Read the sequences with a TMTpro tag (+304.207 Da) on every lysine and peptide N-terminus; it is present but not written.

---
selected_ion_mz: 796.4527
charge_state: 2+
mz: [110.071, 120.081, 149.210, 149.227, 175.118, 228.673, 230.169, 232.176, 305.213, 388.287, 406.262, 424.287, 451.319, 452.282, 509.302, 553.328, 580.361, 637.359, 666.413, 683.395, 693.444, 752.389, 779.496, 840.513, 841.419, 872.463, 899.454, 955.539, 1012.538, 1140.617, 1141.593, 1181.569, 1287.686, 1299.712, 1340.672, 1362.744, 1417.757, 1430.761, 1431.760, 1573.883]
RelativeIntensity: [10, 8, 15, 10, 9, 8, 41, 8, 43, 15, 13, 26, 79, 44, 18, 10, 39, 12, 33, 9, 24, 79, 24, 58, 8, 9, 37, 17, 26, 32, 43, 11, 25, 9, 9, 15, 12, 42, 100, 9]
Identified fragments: 451.319 -> y1; 580.361 -> y2; 693.444 -> y3; 840.513 -> y4; 955.539 -> y5; 1140.617 -> y7; 452.282 -> b1; 509.302 -> b2; 637.359 -> b3; 752.389 -> b4; 899.454 -> b5; 1012.538 -> b6; 424.287 -> a1; 120.081 -> immonium F; 305.213 -> whole tag
Putative IDs:
1. FGQN[Deamidated]FLEK [secure]
Calculated monoisotopic mass: 1590.8903 Da
Intensity explained: 52%
Backbone bonds with an ion: 7 of 7
Protein's organism: Mus musculus
Measured neutral mass: 1590.891 Da

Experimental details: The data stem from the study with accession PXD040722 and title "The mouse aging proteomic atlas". Sample source (organism): Mus musculus. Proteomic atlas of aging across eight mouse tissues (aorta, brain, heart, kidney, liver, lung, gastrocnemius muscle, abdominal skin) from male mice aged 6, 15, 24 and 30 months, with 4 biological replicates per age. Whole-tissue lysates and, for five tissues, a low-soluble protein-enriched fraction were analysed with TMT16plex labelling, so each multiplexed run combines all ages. Sample conditions: strain: C57BL/6J; genotype: wild type; mixed in run: ages 6, 15, 24 and 30 months. Digest: trypsin. Data were collected on Orbitrap Fusion Lumos.